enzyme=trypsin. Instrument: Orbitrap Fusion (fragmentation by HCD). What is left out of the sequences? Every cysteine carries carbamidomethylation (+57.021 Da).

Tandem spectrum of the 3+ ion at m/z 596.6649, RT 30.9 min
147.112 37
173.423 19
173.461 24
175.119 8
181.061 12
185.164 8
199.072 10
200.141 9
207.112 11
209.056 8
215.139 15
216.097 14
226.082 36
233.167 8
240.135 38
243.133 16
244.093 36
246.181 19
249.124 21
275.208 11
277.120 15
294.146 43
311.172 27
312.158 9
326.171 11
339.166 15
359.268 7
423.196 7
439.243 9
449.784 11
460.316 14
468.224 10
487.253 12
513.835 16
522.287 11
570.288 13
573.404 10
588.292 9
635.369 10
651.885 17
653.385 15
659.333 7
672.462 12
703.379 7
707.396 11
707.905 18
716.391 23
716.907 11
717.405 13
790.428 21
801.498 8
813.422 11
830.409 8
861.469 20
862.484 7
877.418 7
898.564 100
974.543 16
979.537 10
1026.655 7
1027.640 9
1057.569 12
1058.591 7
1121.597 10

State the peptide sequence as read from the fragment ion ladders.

Charge 3+ and m/z 596.6649 put the neutral mass of the precursor at 1786.973 Da.

y ladder (C-terminus first), start = water + proton (19.018):
y1 147.112: +128.094 = K
y2 246.181: +99.069 = V
y3 359.268: +113.087 = L/I
y4 460.316: +101.048 = T
y5 573.404: +113.088 = L/I
y6 672.462: +99.058 = V
y7 801.498: +129.036 = E
y8 898.564: +97.066 = P
y9 1026.655: +128.091 = K
Step from the last y ion to MH+: 761.33 = a gap, not read here

The steps fix [761.33]KPEVLTLVK, where a mass stands for residues that they leave open. I and L are not distinguished.

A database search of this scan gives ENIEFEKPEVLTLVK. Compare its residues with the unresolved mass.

ENIEFE accounts for the 761.33 gap (calc. 761.323).
The whole peptide comes to 1786.972 Da, against 1786.973 measured.

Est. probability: 99%
Peaks accounted for: {"147.112": "y1 +K", "246.181": "y2 +V", "359.268": "y3 +L", "460.316": "y4 +T", "573.404": "y5 +L", "672.462": "y6 +V", "801.498": "y7 +E", "898.564": "y8 +P", "449.784": "y8(2+)", "1026.655": "y9 +K", "513.835": "y9(2+)", "651.885": "y11(2+) +FE", "244.093": "b2 +EN", "707.396": "y12-H2O(2+)", "707.905": "y12-NH3(2+)", "226.082": "b2-H2O", "339.166": "b3-H2O", "216.097": "a2", "326.171": "PEV internal", "653.385": "PEVLTL internal"}